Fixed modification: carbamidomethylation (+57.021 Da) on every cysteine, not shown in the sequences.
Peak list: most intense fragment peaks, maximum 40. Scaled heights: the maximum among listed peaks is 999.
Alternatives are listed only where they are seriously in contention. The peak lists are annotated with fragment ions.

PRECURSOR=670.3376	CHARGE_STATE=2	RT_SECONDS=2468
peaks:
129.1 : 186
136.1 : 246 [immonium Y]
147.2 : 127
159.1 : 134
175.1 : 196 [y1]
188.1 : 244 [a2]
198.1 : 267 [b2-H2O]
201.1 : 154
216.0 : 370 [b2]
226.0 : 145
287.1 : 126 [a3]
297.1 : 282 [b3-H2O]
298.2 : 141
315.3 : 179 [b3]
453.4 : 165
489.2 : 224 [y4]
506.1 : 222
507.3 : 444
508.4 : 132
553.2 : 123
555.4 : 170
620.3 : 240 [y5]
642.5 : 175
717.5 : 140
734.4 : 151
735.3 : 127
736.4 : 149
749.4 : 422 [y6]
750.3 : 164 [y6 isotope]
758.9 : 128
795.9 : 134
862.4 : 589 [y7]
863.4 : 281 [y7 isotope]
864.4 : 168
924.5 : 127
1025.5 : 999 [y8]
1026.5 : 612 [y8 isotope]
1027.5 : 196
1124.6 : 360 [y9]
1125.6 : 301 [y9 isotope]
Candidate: NTVYLQ(+0.98)MNSLR
Estimated confidence: very high, 99%
PTMs: deamidation on Q6
Molecular formula: C57H94N16O19S
Calculated mass: 1338.6602 Da
Mass error: +0.3 ppm
Matched intensity: 63%
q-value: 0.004
Source protein: Immunoglobulin alpha-2 heavy chain (P0DOX2)
Taxon: Homo sapiens
Neutral mass: 1338.661 Da
Residues whose order the peaks leave open: N1-T2, N8-L10

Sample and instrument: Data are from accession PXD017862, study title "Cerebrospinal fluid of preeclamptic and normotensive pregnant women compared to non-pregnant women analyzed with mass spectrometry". Sample: Homo sapiens. Sample details: material: cerebrospinal fluid; clinical group: non-pregnant. Proteins were proteolysed with trypsin. Data were collected with HCD fragmentation on Orbitrap Fusion Lumos. Expect fragment mass errors of up to 0.5 m/z.